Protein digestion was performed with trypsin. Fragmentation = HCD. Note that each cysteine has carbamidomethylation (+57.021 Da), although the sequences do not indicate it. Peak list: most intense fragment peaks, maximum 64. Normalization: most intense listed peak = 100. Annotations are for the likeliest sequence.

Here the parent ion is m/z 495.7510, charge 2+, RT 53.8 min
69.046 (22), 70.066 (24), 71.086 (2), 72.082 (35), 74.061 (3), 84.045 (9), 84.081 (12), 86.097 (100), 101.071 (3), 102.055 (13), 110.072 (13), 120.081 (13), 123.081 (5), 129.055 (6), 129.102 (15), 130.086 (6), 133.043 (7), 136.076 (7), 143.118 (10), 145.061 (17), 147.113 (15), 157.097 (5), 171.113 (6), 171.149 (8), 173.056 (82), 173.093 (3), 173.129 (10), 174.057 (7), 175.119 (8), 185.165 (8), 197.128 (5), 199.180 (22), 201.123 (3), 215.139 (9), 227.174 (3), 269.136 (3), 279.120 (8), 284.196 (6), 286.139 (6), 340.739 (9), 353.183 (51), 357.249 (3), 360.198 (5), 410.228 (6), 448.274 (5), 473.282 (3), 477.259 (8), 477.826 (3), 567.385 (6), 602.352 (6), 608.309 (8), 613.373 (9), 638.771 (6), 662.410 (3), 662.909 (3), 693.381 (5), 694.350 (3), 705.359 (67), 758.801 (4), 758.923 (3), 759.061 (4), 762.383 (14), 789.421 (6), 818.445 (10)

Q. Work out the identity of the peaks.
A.
147.113	y1 +K
448.274	y4 +TSL
608.309	y5 +C
705.359	y6 +P
353.183	y6 2+
818.445	y7 +L
173.056	b1 +[Carbamyl]-E
286.139	b2 +L
129.102	y1-H2O
130.086	y1-NH3
145.061	a1
173.129	SL-CO internal
201.123	SL internal
70.066	immonium P
74.061	immonium T
84.045	immonium E-H2O
84.081	immonium K-NH3
86.097	immonium L/I
102.055	immonium E
133.043	immonium C(cam)
174.057	b1 isotope

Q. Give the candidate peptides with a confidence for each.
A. {"[Carbamyl]-ELPCTSLK": "confident"}